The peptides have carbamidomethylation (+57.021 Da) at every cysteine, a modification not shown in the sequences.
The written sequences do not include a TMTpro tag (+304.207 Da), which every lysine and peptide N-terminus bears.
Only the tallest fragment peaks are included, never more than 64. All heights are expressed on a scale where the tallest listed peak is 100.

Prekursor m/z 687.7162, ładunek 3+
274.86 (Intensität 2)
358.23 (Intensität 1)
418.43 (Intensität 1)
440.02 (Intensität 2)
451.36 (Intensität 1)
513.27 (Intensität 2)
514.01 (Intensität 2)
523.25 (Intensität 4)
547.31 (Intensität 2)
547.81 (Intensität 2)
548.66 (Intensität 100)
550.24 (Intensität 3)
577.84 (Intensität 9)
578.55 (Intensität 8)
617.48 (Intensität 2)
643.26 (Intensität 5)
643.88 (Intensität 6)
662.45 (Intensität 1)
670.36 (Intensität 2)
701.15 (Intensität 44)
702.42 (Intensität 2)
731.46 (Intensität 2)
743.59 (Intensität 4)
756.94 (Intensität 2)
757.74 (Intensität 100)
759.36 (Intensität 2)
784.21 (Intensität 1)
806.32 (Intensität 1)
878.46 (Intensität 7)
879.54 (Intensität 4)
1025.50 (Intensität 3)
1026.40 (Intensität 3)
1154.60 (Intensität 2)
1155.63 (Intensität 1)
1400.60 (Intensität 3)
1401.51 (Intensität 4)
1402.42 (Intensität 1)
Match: LQANFFEMDIPK (0.99)
PTMs: only the fixed ones
Formula: C83[13C]14H151N17[15N]4O25S
Intensity explained: 81%
Protein match: Protein argonaute-2 (Ago2, Q8CJG0)
Position in protein: 41-52
Protein's organism: Mus musculus
Measured neutral mass: 2060.127 Da
Annotated peaks:
y_2	548.66
b_4	731.46
b_5	878.46
b_6	1025.50
b_7	1154.60
b_7^2	577.84
b_9	1400.60
b_9^2	701.15
b_10^2	757.74
b_5 isotope	879.54
b_7 isotope	1155.63

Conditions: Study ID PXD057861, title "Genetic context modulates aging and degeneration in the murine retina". Organism(s): Mus musculus. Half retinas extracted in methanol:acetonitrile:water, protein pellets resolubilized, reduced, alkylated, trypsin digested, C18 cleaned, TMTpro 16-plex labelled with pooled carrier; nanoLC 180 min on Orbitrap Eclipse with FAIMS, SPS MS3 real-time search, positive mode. Conditions of this sample: material: retina; mixed conditions: nine mouse strains at 4, 12 and 18 months, both sexes, plus pooled carrier channel. Cleaved with trypsin. Fragment spectra were generated by CID and measured on Orbitrap Eclipse. Fragment tolerance: 0.5 m/z.